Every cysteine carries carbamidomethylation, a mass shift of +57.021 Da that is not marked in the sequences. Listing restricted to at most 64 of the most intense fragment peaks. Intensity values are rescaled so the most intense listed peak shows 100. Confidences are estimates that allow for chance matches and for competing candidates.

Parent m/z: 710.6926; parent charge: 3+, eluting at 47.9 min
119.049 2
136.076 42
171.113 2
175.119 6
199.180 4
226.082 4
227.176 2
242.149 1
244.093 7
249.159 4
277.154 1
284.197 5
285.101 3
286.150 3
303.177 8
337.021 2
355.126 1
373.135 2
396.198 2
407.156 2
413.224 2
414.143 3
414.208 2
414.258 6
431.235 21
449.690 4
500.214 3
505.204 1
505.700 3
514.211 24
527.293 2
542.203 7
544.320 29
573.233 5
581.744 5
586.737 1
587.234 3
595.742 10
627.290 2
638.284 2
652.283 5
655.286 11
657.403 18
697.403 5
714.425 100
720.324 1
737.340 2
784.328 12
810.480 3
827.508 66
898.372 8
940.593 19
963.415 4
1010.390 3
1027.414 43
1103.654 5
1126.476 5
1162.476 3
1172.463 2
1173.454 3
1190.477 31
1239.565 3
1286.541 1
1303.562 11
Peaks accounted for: y1+ (175.119) | y2+ (303.177) | y3+ (431.235) | y4+ (544.320) | y5+ (657.403) | y6+ (714.425) | y7+ (827.508) | y7++ (414.258) | y8+ (940.593) | y9+ (1103.654) | b2+ (285.101) | b3+ (414.143) | b4+ (542.203) | b5+ (655.286) | b6+ (784.328) | b7+ (898.372) | b7++ (449.690) | b8+ (1027.414) | b8++ (514.211) | b9+ (1190.477) | b9++ (595.742) | b10+ (1303.562) | b10++ (652.283) | b12++ (737.340) | y2-NH3+ (286.150) | y3-H2O+ (413.224) | y3-NH3+ (414.208) | y4-NH3+ (527.293) | y6-NH3+ (697.403) | y7-NH3+ (810.480) | b8-CH4SO+ (963.415) | b8-NH3+ (1010.390) | b8-H2O++ (505.204) | b8-NH3++ (505.700) | b9-CH4SO+ (1126.476) | b9-H2O+ (1172.463) | b9-NH3+ (1173.454) | b9-H2O++ (586.737) | b9-NH3++ (587.234) | b10-CH4SO+ (1239.565) | b10-NH3+ (1286.541) | a5+ (627.290) | a9+ (1162.476) | int(IG) (171.113) | int(II-CO) (199.180) | int(EN-H2O) (226.082) | int(II) (227.176) | int(QI) (242.149) | int(EN) (244.093) | int(YI-CO) (249.159) | int(YI) (277.154) | int(IIG) (284.197) | int(ENE-H2O) (355.126) | int(ENE) (373.135) | int(NEY) (407.156) | Imm-Y (136.076)
Proposed peptide: M[+15.9949]HEQIENEYIIGLLQQR - confident, 99%
Error: -0.7 ppm | Matched intensity: 96% | Protein match: F-box/LRR-repeat protein 5 (FBXL5, Q9UKA1) | Location: 56-72 | Protein's organism: Homo sapiens | Observed mass: 2129.056 Da

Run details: Organism of origin: Homo sapiens. Peptides were generated by digestion with trypsin. Fragmentation was done with HCD.